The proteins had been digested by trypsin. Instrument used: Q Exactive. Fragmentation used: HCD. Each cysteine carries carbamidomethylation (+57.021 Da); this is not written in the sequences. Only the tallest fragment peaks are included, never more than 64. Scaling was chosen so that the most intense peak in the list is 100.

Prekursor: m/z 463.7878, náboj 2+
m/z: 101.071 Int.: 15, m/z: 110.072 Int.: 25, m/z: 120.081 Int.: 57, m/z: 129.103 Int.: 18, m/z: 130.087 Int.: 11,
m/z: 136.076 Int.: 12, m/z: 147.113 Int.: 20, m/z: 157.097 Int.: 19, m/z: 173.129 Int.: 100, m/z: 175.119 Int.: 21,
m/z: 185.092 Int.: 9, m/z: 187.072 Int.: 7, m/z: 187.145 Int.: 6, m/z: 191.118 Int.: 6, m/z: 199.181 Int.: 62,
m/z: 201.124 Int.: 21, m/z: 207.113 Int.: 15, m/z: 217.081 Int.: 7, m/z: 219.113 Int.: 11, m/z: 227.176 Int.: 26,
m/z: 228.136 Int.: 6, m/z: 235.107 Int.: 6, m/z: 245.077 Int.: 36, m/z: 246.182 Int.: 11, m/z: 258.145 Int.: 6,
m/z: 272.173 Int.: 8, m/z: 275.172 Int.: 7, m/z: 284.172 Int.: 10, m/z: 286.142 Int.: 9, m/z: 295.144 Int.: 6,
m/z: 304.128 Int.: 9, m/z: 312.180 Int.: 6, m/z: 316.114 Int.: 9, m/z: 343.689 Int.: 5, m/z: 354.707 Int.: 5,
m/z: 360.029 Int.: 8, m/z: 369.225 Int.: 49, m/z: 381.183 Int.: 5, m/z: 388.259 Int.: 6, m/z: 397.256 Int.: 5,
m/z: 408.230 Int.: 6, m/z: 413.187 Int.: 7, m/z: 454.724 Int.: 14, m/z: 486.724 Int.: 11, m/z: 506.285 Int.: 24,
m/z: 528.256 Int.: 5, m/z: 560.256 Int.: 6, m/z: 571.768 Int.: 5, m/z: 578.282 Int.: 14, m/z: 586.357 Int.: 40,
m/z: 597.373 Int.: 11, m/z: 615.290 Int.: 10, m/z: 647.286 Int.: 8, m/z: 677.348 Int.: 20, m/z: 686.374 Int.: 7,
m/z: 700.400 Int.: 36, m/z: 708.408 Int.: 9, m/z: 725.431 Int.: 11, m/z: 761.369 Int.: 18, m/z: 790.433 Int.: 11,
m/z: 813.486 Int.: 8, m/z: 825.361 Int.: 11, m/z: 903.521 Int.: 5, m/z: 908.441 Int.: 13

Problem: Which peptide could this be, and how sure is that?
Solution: LLNPTLQK, probability 0.99

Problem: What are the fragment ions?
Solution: imm. Q at 101.07, y1-H2O at 129.10, y1-NH3 at 130.09, y1 at 147.11, a2 at 199.18, b2 at 227.18, y2-NH3 at 258.15, y2 at 275.17, y3 at 388.26, y5 at 586.36, y6 at 700.40, y7 at 813.49
Probable co-eluting peptide: TVEGVLIVHEHR (3+, m/z 463.59): y1 at 175.12, b2 at 201.12, y2 at 312.18, y4 at 578.28, y5 at 677.35, y6 at 790.43, y7 at 903.52